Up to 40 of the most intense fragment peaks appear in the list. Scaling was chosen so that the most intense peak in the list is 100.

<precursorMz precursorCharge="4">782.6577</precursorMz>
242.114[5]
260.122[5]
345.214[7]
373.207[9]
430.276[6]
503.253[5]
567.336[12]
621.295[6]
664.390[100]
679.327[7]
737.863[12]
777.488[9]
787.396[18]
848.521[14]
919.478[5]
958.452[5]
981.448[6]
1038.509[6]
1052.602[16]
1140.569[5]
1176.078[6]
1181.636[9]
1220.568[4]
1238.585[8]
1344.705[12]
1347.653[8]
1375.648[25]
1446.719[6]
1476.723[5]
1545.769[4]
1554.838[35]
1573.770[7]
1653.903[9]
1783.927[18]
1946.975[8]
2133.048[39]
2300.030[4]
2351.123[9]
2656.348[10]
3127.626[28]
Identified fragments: 430.28: y4, 567.34: y5, 664.39: y6, 848.52: y8, 1052.60: y10, 1181.64: y11, 1344.71: y12, 1554.84: y14, 1653.90: y15, 2656.35: y25, 260.12: b3, 373.21: b4, 981.45: b10, 1238.59: b13, 1375.65: b14, 737.86: b15++, 1573.77: b16, 787.40: b16++, 1783.93: b18, 1946.98: b19, 1038.51: b20++, 2133.05: b21, 1140.57: b22++, 2351.12: b23, 1176.08: b23++, 242.11: b3-H2O, 1220.57: b13-H2O, 679.33: b14-H2O++, 345.21: a4, 1347.65: a14, 3127.63: parent, 503.25: PIYE internal
Best match: TTGIVLDSGDGVTHVVPIYEGFALPHAIAR with a sodium ion in place of a proton (+21.982 Da); the site is not settled
How sure: 90%
Other possibilities: n/a
Neutral mass: 3126.602 Da

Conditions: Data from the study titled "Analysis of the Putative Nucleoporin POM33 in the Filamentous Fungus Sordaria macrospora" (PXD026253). The sample is from Sordaria macrospora. The study asks which proteins interact with the putative nucleoporin POM33 in Sordaria macrospora, and whether it anchors the STRIPAK complex. TagRFP-T pulldowns from a POM33-TagRFP-T complemented deletion strain were compared with a free TagRFP-T control strain, with three biological replicates in two independent experiments, followed by label-free quantification. Sample conditions: material: mycelium; medium: biomalt maize medium (BMM), liquid; time: 3 days growth; extract: anti-TagRFP-T pulldown, in-gel tryptic digest. Protein digestion was performed with trypsin. The instrument was Q Exactive HF. Fragment m/z values are singly charged equivalents where a charge could be assigned, and as recorded otherwise.